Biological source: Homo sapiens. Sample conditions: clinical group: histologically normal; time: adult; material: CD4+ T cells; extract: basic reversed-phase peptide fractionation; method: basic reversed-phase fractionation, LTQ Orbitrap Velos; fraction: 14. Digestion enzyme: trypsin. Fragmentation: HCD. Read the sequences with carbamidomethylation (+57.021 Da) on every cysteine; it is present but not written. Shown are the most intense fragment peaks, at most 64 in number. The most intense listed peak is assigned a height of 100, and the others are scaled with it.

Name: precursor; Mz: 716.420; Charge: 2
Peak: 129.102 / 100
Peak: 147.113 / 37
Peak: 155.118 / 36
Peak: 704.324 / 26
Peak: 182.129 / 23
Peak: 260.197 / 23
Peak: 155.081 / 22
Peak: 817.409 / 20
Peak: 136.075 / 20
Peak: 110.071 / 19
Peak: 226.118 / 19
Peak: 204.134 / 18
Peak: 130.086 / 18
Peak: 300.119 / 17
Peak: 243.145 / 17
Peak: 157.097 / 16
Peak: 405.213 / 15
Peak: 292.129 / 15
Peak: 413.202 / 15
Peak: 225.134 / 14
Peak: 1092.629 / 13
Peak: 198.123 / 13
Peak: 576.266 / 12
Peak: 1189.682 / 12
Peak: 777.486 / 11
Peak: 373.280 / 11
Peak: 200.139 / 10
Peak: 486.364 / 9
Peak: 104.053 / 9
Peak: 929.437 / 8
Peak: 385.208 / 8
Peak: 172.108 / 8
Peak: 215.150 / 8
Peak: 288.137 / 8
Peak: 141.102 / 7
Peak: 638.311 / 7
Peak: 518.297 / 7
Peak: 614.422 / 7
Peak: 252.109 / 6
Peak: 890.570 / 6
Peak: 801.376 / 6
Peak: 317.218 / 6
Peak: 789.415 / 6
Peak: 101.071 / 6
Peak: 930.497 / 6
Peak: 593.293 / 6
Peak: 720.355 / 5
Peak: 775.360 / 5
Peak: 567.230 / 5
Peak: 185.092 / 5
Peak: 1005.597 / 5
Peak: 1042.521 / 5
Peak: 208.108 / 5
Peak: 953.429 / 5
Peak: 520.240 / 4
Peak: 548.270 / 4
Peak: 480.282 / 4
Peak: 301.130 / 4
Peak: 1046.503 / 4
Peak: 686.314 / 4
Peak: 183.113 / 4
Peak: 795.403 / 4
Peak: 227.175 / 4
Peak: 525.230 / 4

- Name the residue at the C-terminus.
  Lysine, symbol K.

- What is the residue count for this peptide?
  Its length is 12 residues.

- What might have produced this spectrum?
  (carb)-KAPSDLYQIILK
Probability correct: 99%

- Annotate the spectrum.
  * 101.071 = imm Q
* 129.102 = y1-18
* 130.086 = y1-17
* 136.075 = imm Y
* 147.113 = y1
* 172.108 = b1
* 215.150 = a2
* 225.134 = b2-18
* 226.118 = b2-17
* 243.145 = b2
* 260.197 = y2
* 300.119 = internal PSD
* 373.280 = y3
* 405.213 = internal LYQ
* 413.202 = internal PSDL
* 486.364 = y4
* 518.297 = internal LYQI
* 520.240 = internal DLYQ
* 525.230 = b5-17
* 576.266 = internal PSDLY
* 614.422 = y5
* 638.311 = b6-17
* 704.324 = internal PSDLYQ
* 777.486 = y6
* 801.376 = b7-17
* 890.570 = y7
* 929.437 = b8-17
* 1005.597 = y8
* 1042.521 = b9-17
* 1092.629 = y9
* 1189.682 = y10

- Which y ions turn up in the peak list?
  y1, y2, y3, y4, y5, y6, y7, y8, y9 and y10.

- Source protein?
  Calpain-1 catalytic subunit (CAPN1, P07384), residues 229 to 240.